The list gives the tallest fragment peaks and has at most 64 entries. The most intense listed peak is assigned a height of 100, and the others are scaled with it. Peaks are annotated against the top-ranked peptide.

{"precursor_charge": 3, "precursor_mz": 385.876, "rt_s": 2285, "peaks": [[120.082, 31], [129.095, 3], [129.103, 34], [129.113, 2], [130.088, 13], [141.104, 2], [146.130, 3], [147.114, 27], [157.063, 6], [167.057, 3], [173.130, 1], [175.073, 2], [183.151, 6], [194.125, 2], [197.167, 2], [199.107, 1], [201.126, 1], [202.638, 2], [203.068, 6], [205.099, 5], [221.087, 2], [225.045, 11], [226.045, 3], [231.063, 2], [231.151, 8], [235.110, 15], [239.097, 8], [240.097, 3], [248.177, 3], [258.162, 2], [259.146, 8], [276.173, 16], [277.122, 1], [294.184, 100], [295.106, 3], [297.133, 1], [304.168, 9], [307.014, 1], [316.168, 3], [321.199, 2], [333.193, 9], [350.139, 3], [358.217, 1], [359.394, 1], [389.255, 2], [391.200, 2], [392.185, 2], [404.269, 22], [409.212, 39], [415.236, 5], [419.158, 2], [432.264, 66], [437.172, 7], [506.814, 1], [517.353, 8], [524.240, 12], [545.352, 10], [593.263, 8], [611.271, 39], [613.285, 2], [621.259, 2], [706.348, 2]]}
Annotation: 147.114 y1 +K; 294.184 y2 +F; 409.212 y3 +N[Deamidated]; 524.240 y4 +D; 611.271 y5 +S; 276.173 b2 +KF; 333.193 b3 +G; 432.264 b4 +V; 545.352 b5 +L; 129.103 y1-H2O; 130.088 y1-NH3; 391.200 y3-H2O; 392.185 y3-NH3; 593.263 y5-H2O; 297.133 y5-H2O^2; 706.348 y6-H2O; 258.162 b2-H2O; 259.146 b2-NH3; 316.168 b3-NH3; 415.236 b4-NH3; 248.177 a2; 404.269 a4; 517.353 a5; 173.130 int(LS-CO); 175.073 int(SD-CO); 201.126 int(LS); 203.068 int(SD); 205.099 int(FG); 231.063 int(DN[Deamidated]); 304.168 int(FGV); 120.082 Imm-F
Best match: KFGVLSDN[Deamidated]FK, firm, 99%
Mods: deamidation on N8 | Chemical formula: C54H82N12O16 | Intensity explained: 82% | From protein: Amidophosphoribosyltransferase (PPAT, Q06203) | Residues: 372-381 | Organism: Homo sapiens | Residues whose order the peaks leave open: K1-F2

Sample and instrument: Sample from Homo sapiens. The digest was prepared with trypsin. Fragmentation = HCD.